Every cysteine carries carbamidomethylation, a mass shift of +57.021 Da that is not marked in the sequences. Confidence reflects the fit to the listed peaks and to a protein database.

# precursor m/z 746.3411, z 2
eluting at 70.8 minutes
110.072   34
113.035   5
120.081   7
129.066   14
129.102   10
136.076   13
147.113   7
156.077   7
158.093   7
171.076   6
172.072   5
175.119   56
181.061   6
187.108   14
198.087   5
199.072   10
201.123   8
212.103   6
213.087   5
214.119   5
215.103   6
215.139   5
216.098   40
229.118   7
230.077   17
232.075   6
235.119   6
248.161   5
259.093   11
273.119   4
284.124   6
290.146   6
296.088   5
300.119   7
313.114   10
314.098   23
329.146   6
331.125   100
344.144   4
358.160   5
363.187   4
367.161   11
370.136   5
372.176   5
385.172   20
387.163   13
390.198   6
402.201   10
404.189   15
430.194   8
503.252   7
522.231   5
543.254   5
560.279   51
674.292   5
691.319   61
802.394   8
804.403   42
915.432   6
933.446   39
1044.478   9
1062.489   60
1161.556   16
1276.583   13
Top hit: TNDVEEIMGVNDR
Confidence in the match: 99%
Modifications: none
Chemical formula: C59H98N18O25S
Calculated monoisotopic mass: 1490.6671 Da
Error: +0.4 ppm
Intensity explained: 75%
Bonds covered: 10 of 12
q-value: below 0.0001
Source protein: Bifunctional protein GlmU (glmU, Q99WA4)
Position in protein: 217-229
Protein's organism: Staphylococcus aureus
Observed mass: 1490.668 Da
Stretches of unproven order: T1-N2, G9-V10
Assigned peaks: 175.119 (y1) | 290.146 (y2) | 404.189 (y3) | 560.279 (y5) | 691.319 (y6) | 804.403 (y7) | 933.446 (y8) | 1062.489 (y9) | 1161.556 (y10) | 1276.583 (y11) | 216.098 (b2) | 331.125 (b3) | 430.194 (b4) | 158.093 (y1-17) | 273.119 (y2-17) | 387.163 (y3-17) | 543.254 (y5-17) | 674.292 (y6-17) | 915.432 (y8-18) | 1044.478 (y9-18) | 198.087 (b2-18) | 199.072 (b2-17) | 313.114 (b3-18) | 314.098 (b3-17) | 402.201 (a4) | 187.108 (int(DV-28)) | 201.123 (int(VE-28)) | 214.119 (int(VN)) | 215.103 (int(DV)) | 229.118 (int(VE)) | 230.077 (int(ND)) | 259.093 (int(EE)) | 329.146 (int(NDV)) | 344.144 (int(DVE)) | 358.160 (int(VEE)) | 372.176 (int(EEI))

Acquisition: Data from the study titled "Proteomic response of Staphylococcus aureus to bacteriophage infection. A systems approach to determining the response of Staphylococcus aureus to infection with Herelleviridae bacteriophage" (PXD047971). Origin (species): Staphylococcus aureus. Recorded for this sample: strain: SA191REV (sequence type 239); material: cells; medium: LB. Proteolytic enzyme: trypsin. Acquisition was done on Q Exactive HF.